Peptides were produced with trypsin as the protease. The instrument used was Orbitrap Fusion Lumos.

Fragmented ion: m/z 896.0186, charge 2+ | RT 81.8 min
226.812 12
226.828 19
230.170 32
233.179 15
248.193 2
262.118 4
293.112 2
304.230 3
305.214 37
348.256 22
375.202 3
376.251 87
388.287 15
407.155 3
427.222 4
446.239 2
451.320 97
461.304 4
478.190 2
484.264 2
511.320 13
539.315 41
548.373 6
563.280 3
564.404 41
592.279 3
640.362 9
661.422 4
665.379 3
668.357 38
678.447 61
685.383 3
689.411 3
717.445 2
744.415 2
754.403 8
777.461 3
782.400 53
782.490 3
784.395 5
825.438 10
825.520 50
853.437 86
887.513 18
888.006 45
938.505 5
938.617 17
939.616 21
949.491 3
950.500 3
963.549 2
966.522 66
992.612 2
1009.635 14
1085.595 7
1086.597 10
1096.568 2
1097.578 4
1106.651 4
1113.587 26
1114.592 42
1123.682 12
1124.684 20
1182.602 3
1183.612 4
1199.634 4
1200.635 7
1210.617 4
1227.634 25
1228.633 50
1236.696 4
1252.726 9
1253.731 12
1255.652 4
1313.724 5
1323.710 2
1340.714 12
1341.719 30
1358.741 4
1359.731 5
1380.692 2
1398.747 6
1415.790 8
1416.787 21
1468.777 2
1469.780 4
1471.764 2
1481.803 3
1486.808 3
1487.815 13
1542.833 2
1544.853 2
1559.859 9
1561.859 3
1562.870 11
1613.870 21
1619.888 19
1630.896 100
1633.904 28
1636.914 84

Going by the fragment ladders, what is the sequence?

Precursor (2+) at m/z 896.0186: neutral mass 1790.023 Da.

y series, reading in from the C-terminus, initial value water plus a proton (19.018):
y1 451.320: +432.302 = K(+304.21)
y2 564.404: +113.084 = L/I
y3 678.447: +114.043 = N
y4 825.520: +147.073 = F
y6 1009.635: +184.115 = a gap, perhaps A + L/I
y7 1123.682: +114.047 = N
y8 1252.726: +129.044 = E
y9 1415.790: +163.064 = Y
Spacing between the final y ion and MH+: 375.24 = A with the terminal +304.21

The b ladder begins at 1.007 (a proton) and is read from the N-terminus:
b1 376.251: +375.244 = A with the terminal +304.21
b2 539.315: +163.064 = Y
b3 668.357: +129.042 = E
b4 782.400: +114.043 = N
b5 853.437: +71.037 = A
b6 966.522: +113.085 = L/I
b7 1113.587: +147.065 = F
b8 1227.634: +114.047 = N
b9 1340.714: +113.080 = L/I
Delta (MH+ - H2O - last b): 432.31 = K(+304.21)

The peptide [TMTpro]-AYENALFNLK[TMTpro] is the match, with a theoretical mass of 1790.022 Da. The ladders do not distinguish L from I.

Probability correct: 99%
Interpreted peaks:
int(FN)	262.12
int(YE)	293.11
whole tag	305.21
a1	348.26
int(LFN)	375.20
b1	376.25
int(YEN)	407.16
int(NALF)	446.24
y1	451.32
int(YENA)	478.19
a2	511.32
b2	539.32
y2	564.40
a3	640.36
y3-NH3	661.42
b3	668.36
y3	678.45
a4	754.40
b4	782.40
a5	825.44
y4	825.52
b5	853.44
prec-NH3 2+	887.51
b6-NH3	949.49
b6	966.52
y6-NH3	992.61
y6	1009.64
a7	1085.60
a7 iso1	1086.60
b7-NH3	1096.57
y7-NH3	1106.65
b7	1113.59
y7	1123.68
a8	1199.63
b8-NH3	1210.62
b8	1227.63
y8	1252.73
y8 iso1	1253.73
b9	1340.71
y9-NH3	1398.75
y9	1415.79